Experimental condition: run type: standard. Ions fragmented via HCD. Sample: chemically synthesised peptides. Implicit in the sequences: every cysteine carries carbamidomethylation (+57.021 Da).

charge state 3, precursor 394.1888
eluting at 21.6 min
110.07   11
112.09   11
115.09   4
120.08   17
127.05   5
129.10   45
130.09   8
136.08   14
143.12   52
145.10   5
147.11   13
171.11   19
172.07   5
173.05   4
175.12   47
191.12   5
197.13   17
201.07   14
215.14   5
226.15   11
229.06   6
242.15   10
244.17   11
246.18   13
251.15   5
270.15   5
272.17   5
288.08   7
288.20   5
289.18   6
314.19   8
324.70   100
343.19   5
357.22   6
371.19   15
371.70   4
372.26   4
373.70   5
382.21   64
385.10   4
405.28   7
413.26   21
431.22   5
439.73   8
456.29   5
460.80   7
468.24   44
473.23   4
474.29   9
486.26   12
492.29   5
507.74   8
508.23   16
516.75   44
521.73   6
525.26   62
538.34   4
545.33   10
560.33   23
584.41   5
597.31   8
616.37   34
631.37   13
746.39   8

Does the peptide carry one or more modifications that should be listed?
No, none.

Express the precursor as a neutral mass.
1179.545 Da, where the mass equals 3 times (m/z − 1.00728).

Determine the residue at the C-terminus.
It is arginine (R).

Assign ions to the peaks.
{"y1 +R": 175.12, "y4^2+ +FVR": 289.18, "y5^2+ +A": 324.70, "y6^2+ +D": 382.21, "y7^2+ +D": 439.73, "y8^2+ +G": 468.24, "y9^2+ +N": 525.26, "y2-NH3": 314.19, "y3-NH3": 413.26, "y4-NH3": 560.33, "y5-NH3": 631.37, "y6-NH3": 746.39, "y6-NH3^2+": 373.70, "y7-NH3^2+": 431.22, "y9-NH3^2+": 516.75, "b2-NH3": 229.06, "NG internal": 172.07, "GD internal": 173.05, "GDD internal": 288.08, "Imm-R-NH3": 112.09, "Imm-F": 120.08}

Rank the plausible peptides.
MNGDDAFVRR (0.99)

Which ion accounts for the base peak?
m/z 324.70: y5^2+, the last 5 residues (AFVRR), charge 2+.